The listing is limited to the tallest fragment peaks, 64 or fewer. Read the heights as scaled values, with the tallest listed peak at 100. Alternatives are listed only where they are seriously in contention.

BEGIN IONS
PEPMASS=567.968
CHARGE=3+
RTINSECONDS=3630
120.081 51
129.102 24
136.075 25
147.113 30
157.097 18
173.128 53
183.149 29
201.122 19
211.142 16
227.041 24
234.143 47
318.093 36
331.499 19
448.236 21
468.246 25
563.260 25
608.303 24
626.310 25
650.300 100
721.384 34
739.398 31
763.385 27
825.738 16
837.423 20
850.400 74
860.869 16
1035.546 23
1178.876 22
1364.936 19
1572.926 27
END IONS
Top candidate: APIQESLLSLSDDVSK, probability 0.99
Formula: C73H124N18O28
Monoisotopic mass: 1700.8832 Da
Matched intensity: 72%
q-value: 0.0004
Protein: Unconventional myosin-XVB (MYO15B, Q96JP2)
Neutral mass: 1700.882 Da
Stretches of unproven order: A1-S6, D13-V14
Labelled peaks: 129.10 y1-H2O, 147.11 y1, 173.13 int(SL-CO), 183.15 int(PI-CO), 201.12 int(SL), 211.14 int(PI), 234.14 y2, 318.09 int(SDD), 448.24 y4, 468.25 int(PIQE), 563.26 y5, 608.30 b6-H2O, 626.31 b6, 650.30 y6, 721.38 b7-H2O, 739.40 b7, 763.39 y7, 850.40 y8, 1035.55 b10-NH3

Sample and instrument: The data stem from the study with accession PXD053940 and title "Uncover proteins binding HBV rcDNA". This sample is of Homo sapiens origin. Sample details: strain: HepG2-NTCP-K7; material: cell extract; time: 5 min; extract: streptavidin bead pull-down, urea elution. Digestion: trypsin. Recorded with HCD fragmentation (instrument: Orbitrap Exploris 480).